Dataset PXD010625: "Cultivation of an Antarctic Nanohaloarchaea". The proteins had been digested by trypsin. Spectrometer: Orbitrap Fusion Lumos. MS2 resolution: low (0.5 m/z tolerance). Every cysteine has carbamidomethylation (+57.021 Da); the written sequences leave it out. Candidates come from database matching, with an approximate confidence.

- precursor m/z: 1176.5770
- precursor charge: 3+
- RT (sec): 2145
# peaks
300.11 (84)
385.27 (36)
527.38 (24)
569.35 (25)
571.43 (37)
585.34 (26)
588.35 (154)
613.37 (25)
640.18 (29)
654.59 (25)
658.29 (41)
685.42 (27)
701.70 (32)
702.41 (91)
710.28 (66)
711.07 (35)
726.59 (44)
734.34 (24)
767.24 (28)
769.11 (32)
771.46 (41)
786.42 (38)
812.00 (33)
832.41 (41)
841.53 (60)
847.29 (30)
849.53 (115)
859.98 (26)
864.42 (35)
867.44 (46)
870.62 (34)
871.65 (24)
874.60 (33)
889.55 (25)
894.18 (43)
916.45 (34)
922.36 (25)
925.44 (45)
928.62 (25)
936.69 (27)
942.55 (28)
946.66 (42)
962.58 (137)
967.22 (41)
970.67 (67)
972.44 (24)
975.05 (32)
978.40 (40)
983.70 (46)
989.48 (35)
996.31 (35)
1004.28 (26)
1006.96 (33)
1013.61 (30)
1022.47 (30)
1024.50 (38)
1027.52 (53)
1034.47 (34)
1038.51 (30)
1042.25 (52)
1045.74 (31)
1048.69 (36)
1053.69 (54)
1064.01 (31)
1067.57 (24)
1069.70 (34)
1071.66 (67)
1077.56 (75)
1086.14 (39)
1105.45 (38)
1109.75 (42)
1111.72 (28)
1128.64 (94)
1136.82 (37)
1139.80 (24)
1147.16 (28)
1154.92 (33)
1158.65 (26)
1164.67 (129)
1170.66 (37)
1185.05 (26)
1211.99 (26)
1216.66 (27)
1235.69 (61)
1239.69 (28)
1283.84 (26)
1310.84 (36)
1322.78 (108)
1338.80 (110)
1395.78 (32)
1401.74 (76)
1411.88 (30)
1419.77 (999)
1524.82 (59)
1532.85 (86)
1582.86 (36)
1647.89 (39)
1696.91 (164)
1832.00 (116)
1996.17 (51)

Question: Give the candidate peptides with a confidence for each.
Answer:
1) VSVGALKADETGPIGEGDPSDIPSASDLFNPGTSAR [0.99]

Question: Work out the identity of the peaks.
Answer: 588.35 y6; 702.41 y7 +N; 849.53 y8 +F; 962.58 y9 +L; 1077.56 y10 +D; 1164.67 y11 +S; 1235.69 y12 +A; 1322.78 y13 +S; 1419.77 y14 +P; 1532.85 y15 +I; 1647.89 y16 +D; 1832.00 y18 +PS; 916.45 y18^2; 527.38 b6; 726.59 b8 +KA; 841.53 b9 +D; 970.67 b10 +E; 1071.66 b11 +T; 1128.64 b12 +G; 613.37 b13^2 +P; 1338.80 b14 +I; 1395.78 b15 +G; 1524.82 b16 +E; 1696.91 b18 +GD; 1996.17 b21 +PSD; 1147.16 b24^2 +IPS; 1283.84 b27^2 +ASD; 685.42 y7-NH3; 1053.69 b11-H2O; 1310.84 a14